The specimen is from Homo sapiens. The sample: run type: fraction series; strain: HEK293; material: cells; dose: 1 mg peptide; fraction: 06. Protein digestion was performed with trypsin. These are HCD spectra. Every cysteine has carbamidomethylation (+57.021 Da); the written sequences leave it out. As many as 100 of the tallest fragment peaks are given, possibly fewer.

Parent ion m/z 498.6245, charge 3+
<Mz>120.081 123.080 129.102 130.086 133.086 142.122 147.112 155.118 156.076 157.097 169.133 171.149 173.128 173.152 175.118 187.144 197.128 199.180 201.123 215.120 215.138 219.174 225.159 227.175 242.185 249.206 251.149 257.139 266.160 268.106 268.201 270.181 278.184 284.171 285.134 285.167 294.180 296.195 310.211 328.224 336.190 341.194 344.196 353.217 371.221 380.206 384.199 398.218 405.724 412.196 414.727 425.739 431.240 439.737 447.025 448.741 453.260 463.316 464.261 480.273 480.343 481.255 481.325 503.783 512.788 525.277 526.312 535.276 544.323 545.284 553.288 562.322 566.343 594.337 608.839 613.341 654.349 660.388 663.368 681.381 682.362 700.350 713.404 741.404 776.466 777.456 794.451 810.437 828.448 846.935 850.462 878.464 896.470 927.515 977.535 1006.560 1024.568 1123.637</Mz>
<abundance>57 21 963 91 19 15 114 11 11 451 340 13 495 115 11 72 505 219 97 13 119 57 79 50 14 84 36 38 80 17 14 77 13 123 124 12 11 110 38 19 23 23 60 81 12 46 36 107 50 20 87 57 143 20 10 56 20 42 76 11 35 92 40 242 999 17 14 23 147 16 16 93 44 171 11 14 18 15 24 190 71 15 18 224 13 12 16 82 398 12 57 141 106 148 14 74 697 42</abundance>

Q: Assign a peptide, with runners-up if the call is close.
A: [+43.0058]-IITVPVFHLFHK [99%]

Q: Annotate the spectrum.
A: y1 147.112; y2 284.171; y3 431.240; y4 544.323; y5 681.381; y5(2+) 341.194; y6 828.448; y6(2+) 414.727; y7 927.515; y7(2+) 464.261; y8 1024.568; y8(2+) 512.788; y9 1123.637; y9(2+) 562.322; b1 157.097; b2 270.181; y1-NH3 130.086; y2-H2O 266.160; y4-H2O 526.312; y11-H2O(2+) 660.388; b3-H2O 353.217; a1 129.102; a2 242.185; int VP-CO 169.133; int TV-CO 173.128; int IT-CO 187.144; int VP 197.128; int TV 201.123; int IT 215.138; int HL 251.149; int FH-CO 257.139; int FH 285.134; int VPV 296.195; int PVF 344.196; int VFH 384.199; int FHL 398.218; int PVFH 481.255; int HLFH 535.276; int FHLF 545.284; int PVFHL 594.337; int PVFHLF 741.404; imm(F) 120.081

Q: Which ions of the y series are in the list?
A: y1, y2, y3, y4, y5, y6, y7, y8 and y9.

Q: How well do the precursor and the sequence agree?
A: The expected m/z is 498.6258, making the error -2.5 ppm.